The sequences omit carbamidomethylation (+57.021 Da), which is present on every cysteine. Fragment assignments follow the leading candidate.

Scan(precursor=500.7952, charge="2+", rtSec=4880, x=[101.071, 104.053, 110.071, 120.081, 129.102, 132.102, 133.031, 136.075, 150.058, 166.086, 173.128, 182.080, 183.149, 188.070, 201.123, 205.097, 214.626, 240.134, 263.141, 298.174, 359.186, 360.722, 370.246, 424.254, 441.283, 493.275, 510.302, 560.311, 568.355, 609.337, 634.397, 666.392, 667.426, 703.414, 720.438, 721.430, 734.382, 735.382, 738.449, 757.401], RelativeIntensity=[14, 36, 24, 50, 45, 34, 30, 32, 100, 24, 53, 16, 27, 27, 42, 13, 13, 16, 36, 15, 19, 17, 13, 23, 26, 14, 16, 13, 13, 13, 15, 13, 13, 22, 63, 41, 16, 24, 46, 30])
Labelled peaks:
a1: 101.071
immonium M: 104.053
y1: 150.058
int(IS-CO): 173.128
int(IS): 201.123
b2-NH3: 240.134
y2: 263.141
int(PIS): 298.174
b7-H2O^2+: 360.722
b3: 370.246
b4-NH3: 424.254
b4: 441.283
y5: 560.311
b6-NH3: 634.397
b7-H2O: 720.438
b7-NH3: 721.430
b7: 738.449
Putative IDs:
  QKLAPISIM	secure, 99%
Formula: C45H81N11O12S | Error: -2.8 ppm | Intensity explained: 52% | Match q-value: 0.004 | Organism: Homo sapiens | Termini: one end was not made by the enzyme | Residues whose order the peaks leave open: Q1-L3, P5-S7

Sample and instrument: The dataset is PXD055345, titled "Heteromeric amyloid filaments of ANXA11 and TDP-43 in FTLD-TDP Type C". The sample originates from Homo sapiens. Sample details: material: prefrontal cortex, sarkosyl-insoluble filament extract; clinical group: FTLD-TDP type C; extract: sarkosyl-insoluble, chymotrypsin digest; fraction: 1. The protease used was chymotrypsin. Acquired on Q Exactive Plus with HCD.